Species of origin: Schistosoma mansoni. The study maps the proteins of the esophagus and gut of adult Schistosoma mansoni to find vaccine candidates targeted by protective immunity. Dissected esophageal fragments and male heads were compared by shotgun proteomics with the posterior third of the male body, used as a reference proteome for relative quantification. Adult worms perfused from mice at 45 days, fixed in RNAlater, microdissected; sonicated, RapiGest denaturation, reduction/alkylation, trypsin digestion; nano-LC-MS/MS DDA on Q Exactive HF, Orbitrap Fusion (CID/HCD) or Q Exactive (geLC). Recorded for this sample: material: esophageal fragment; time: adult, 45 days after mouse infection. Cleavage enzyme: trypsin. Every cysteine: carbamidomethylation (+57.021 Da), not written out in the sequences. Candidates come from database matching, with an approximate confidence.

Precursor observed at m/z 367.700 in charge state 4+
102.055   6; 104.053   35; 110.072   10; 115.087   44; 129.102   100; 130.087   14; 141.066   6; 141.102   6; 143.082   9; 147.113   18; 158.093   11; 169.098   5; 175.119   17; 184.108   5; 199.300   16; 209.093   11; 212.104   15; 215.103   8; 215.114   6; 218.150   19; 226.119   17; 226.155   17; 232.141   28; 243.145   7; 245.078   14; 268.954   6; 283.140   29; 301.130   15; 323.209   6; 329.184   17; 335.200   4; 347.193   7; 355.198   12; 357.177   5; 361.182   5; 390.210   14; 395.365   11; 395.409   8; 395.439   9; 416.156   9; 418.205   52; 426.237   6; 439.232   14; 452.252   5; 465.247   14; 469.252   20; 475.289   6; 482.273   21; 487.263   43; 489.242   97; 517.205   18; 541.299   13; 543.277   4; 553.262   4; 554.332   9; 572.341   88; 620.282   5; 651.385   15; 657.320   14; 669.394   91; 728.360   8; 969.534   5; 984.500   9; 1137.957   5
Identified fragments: 147.113 y1 +K | 218.150 y2 +A | 347.193 y3 +E | 475.289 y4 +K | 572.341 y5 +P | 669.394 y6 +P | 335.200 y6^2 | 984.500 y9 +DEA | 143.082 b2 +AA | 728.360 b7 | 129.102 y1-H2O | 130.087 y1-NH3 | 329.184 y3-H2O | 554.332 y5-H2O | 651.385 y6-H2O | 426.237 y8-H2O^2 | 184.108 b4-H2O^2 | 115.087 a2 | 323.209 PPK internal | 355.198 PKE internal | 452.252 PPKE internal | 102.055 immonium E
Candidates, best first:
* AANKVDEAPPKEAK: 0.99
PTMs: none; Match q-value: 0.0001
Probable co-eluting peptide: YHDTPPSQR/3 at m/z 367.51, with 175.119 y1 | 301.130 b2 | 390.210 y3 | 416.156 b3 | 487.263 y4 | 517.205 b4